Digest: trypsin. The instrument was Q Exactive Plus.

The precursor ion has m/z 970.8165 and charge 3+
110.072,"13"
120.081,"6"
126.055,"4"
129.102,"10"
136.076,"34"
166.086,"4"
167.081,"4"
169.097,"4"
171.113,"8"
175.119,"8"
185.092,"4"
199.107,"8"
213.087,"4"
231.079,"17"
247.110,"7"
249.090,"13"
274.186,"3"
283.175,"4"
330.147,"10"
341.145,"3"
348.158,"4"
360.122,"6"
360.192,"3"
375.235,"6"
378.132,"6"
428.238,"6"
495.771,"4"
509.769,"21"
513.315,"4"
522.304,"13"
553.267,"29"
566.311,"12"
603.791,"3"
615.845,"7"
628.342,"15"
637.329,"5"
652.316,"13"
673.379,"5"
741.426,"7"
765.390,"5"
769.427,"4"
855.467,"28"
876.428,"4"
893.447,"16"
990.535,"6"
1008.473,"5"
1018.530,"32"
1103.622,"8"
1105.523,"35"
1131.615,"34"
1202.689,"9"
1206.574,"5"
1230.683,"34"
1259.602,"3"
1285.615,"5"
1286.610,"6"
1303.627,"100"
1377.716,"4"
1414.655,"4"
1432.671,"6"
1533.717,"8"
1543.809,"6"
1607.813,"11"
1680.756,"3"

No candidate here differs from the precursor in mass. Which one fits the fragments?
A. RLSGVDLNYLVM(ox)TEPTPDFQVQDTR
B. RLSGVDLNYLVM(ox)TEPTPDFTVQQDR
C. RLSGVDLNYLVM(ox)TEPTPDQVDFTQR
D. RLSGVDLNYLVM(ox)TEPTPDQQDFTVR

Pick D, RLSGVDLNYLVM(ox)TEPTPDQQDFTVR.

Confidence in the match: 0.99
What each peak is: 120.081 = imm(F) | 136.076 = imm(Y) | 171.113 = int. PT-CO | 175.119 = y1 | 185.092 = int. PD-CO | 199.107 = int. PT | 213.087 = int. PD | 231.079 = int. M(ox)T-H2O | 247.110 = int. VM(ox) | 249.090 = int. M(ox)T | 274.186 = y2 | 330.147 = int. VM(ox)T-H2O | 341.145 = int. PDQ | 348.158 = int. VM(ox)T | 360.122 = int. M(ox)TE-H2O | 360.192 = int. LVM(ox) | 375.235 = y3 | 378.132 = int. M(ox)TE | 428.238 = b8(2+) | 509.769 = b9(2+) | 513.315 = b5 | 522.304 = y4 | 553.267 = y9(2+) | 566.311 = b10(2+) | 603.791 = y10(2+) | 615.845 = b11(2+) | 628.342 = b6 | 637.329 = y5 | 652.316 = y11(2+) | 741.426 = b7 | 765.390 = y6 | 855.467 = b8 | 876.428 = y7-NH3 | 893.447 = y7 | 990.535 = a9 | 1008.473 = y8 | 1018.530 = b9 | 1103.622 = a10 | 1105.523 = y9 | 1131.615 = b10 | 1202.689 = a11 | 1206.574 = y10 | 1230.683 = b11 | 1259.602 = b22-H2O(2+) | 1285.615 = y11-H2O | 1286.610 = y11-NH3 | 1303.627 = y11 | 1377.716 = b12 | 1414.655 = y12-H2O | 1432.671 = y12 | 1533.717 = y13 | 1543.809 = b14-CH4SO | 1607.813 = b14 | 1680.756 = y14